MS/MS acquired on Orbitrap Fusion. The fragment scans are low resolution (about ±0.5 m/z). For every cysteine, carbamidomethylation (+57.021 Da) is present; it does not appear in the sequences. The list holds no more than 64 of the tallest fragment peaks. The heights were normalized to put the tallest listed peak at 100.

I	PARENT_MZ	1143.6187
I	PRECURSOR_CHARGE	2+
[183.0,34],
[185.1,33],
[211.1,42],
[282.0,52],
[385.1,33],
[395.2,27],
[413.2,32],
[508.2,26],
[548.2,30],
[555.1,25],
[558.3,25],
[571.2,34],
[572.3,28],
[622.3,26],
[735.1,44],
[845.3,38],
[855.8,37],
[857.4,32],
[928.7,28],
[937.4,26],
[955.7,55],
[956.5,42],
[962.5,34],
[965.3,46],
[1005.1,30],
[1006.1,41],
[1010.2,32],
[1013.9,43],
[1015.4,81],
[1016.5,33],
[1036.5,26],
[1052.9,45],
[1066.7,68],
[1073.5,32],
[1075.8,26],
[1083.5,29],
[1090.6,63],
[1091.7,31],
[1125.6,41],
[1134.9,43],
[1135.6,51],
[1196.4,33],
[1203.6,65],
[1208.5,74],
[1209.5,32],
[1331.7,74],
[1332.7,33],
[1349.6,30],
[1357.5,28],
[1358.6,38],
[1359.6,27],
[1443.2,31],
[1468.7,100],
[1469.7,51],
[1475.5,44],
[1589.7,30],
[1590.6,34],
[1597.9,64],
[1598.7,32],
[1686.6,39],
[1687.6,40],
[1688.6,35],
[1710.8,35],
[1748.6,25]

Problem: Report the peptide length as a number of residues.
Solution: 19 residues.

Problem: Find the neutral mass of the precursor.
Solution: 2285.223 Da, where the mass equals 2 times (m/z − 1.00728).

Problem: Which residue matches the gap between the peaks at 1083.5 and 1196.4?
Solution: The separation is 112.9, consistent with leucine or isoleucine (L/I) at residue mass 113.1.

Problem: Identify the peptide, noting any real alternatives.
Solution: YPDSILEHQIQVR(+10)PFNALK(+8) [0.99]

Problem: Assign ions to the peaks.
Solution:
mz,ion
548.2,a5
558.3,b5-H2O
735.1,y12^2
855.8,y14^2
937.4,b8-H2O
962.5,y8
1005.1,y17-H2O^2 or y17-NH3^2
1066.7,b18^2
1083.5,b9
1090.6,y9
1091.7,y9+i
1134.9,prec-H2O^2
1196.4,b10
1203.6,y10
1331.7,y11
1332.7,y11+i
1468.7,y12
1469.7,y12+i
1589.7,b13
1590.6,b13+i
1597.9,y13
1598.7,y13+i
1710.8,y14

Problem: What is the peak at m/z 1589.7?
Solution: m/z 1589.7 represents b13, namely the first 13 residues (YPDSILEHQIQVR), charge 1+.

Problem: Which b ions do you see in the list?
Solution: b9, b10, b13 and b18.

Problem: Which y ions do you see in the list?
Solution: y8, y9, y10, y11, y12, y13 and y14.